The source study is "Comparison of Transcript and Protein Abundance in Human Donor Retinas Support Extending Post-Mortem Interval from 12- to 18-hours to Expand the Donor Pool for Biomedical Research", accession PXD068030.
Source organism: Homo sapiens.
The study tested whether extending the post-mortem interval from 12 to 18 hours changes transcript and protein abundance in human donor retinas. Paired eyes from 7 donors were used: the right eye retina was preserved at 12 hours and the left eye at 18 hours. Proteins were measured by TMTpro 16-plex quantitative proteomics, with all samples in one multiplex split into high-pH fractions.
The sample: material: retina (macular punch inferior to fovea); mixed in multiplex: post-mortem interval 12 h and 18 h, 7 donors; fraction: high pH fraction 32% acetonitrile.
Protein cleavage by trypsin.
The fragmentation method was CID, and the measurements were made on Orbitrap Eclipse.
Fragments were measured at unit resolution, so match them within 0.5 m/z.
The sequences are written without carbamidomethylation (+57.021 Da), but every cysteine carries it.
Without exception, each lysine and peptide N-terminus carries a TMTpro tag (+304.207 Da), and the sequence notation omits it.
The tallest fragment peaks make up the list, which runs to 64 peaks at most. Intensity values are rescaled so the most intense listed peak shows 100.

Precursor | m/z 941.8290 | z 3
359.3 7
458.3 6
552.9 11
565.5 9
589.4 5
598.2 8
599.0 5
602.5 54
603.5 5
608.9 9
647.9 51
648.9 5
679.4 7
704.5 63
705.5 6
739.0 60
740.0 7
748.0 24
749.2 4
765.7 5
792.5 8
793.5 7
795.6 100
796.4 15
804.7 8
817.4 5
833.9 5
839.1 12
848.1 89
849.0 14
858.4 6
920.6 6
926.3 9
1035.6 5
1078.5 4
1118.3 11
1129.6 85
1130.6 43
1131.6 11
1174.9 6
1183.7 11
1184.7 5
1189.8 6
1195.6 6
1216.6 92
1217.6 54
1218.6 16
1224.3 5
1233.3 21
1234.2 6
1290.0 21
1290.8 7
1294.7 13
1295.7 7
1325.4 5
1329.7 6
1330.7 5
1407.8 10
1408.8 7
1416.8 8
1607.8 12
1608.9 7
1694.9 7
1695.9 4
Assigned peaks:
y3 +IAR: 359.3
y4 +V: 458.3
y5 +M: 589.4
y7 +DL: 817.4
y10 +PTN: 1129.6
y10++: 565.5
y11 +S: 1216.6
y11++: 608.9
y12 +L: 1329.7
y13 +S: 1416.8
y14++ +L: 765.7
b3 +TSW: 679.4
b4 +L: 792.5
b5 +Q: 920.6
b6 +D: 1035.6
b7 +C: 1195.6
b8 +V: 1294.7
b8++: 647.9
b9 +L: 1407.8
b9++: 704.5
b10++ +S: 748.0
b11 +L: 1607.8
b11++: 804.7
b12 +S: 1694.9
b12++: 848.1
b17++: 1118.3
b18++ +M: 1183.7
b19++ +V: 1233.3
b20++ +I: 1290.0
b21++ +A: 1325.4
b11-H2O++: 795.6
b12-H2O++: 839.1
b19-H2O++: 1224.3
y10 iso1: 1130.6
y11 iso1: 1217.6
b8 iso1: 1295.7
y12 iso1: 1330.7
b9 iso1: 1408.8
b11 iso1: 1608.9
b12 iso1: 1695.9
Proposed peptides:
1. TSWLQDCVLSLSPTNDLMVIAR: almost certain
Chemical formula: C117[13C]7H204N30[15N]2O38S2 | Calculated monoisotopic mass: 2822.4631 Da | Precursor error: +0.7 ppm | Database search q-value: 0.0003 | Protein: Rab3 GTPase-activating protein non-catalytic subunit (RAB3GAP2, Q9H2M9) | Location: 72-93 | Measured neutral mass: 2822.465 Da | Residues the ladder does not order: T1-W3, P13-N15, D16-L17